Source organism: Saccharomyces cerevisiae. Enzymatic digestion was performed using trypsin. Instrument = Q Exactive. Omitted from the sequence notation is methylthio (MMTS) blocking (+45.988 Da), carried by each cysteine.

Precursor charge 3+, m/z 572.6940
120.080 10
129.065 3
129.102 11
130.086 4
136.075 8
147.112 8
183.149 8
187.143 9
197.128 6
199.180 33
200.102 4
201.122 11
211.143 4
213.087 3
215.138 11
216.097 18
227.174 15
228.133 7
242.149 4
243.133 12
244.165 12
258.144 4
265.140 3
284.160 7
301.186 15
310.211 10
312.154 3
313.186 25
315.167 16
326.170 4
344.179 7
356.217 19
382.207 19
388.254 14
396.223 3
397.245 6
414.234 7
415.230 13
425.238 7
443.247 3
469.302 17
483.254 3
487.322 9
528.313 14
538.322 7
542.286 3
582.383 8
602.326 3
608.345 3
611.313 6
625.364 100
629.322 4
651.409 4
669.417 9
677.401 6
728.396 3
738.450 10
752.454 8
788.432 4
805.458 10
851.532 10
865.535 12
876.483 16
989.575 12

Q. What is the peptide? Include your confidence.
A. LIELISPVIIPLGNPK
Probability correct: 98%
Could also be: nothing close

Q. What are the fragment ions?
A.
147.112 y1
244.165 y2
415.230 y4
528.313 y5
625.364 y6
313.186 y6²⁺
738.450 y7
851.532 y8
227.174 b2
356.217 b3
469.302 b4
582.383 b5
669.417 b6
865.535 b8
129.102 y1-H2O
130.086 y1-NH3
651.409 b6-H2O
199.180 a2
183.149 internal-IP-CO
197.128 internal-PV
201.122 internal-IS
211.143 internal-IP
215.138 internal-IE-CO
243.133 internal-IE
284.160 internal-SPV
310.211 internal-PVI
382.207 internal-PLGN
397.245 internal-ISPV
443.247 internal-ELIS

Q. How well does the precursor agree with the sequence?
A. Expected m/z 572.6938; deviation +0.3 ppm.

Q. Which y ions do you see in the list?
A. y1, y2, y4, y5, y6, y7 and y8.